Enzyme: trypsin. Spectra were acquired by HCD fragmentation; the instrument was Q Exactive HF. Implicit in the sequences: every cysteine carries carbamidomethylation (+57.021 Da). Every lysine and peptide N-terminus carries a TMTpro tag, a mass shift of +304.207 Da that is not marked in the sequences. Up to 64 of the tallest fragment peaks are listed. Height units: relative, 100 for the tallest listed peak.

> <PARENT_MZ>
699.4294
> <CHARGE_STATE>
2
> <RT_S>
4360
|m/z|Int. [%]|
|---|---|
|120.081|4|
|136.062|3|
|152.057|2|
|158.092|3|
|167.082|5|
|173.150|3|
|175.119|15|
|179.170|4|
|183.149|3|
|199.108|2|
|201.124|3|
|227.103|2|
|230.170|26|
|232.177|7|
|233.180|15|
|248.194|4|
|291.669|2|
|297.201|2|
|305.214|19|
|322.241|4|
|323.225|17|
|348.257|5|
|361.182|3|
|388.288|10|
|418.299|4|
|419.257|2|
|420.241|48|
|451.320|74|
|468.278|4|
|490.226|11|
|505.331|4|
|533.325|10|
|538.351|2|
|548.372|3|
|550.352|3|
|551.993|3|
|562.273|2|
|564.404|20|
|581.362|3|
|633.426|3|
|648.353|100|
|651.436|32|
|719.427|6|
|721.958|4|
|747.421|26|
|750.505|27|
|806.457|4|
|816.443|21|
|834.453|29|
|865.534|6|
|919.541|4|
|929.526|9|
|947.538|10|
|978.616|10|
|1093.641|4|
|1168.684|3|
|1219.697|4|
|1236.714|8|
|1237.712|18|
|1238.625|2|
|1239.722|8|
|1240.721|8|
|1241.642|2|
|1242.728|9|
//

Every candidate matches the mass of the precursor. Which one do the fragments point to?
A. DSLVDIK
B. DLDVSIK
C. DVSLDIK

B. In terms of matched b and y ions, the counts are 7 for A, 12 for B and 7 for C.

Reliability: 99%
Explained peaks: b3 = 648.353; y1 = 451.320; b1 = 420.241; y3 = 651.436; b5 = 834.453; y4 = 750.505; b4 = 747.421; b5-H2O = 816.443; y2 = 564.404; tag ion = 305.214; b2 = 533.325; y6 = 978.616; b6 = 947.538; b6-H2O = 929.526; a4 = 719.427; y5 = 865.534; a5 = 806.457; a6 = 919.541; a2 = 505.331; internal SI = 201.124; y3-H2O = 633.426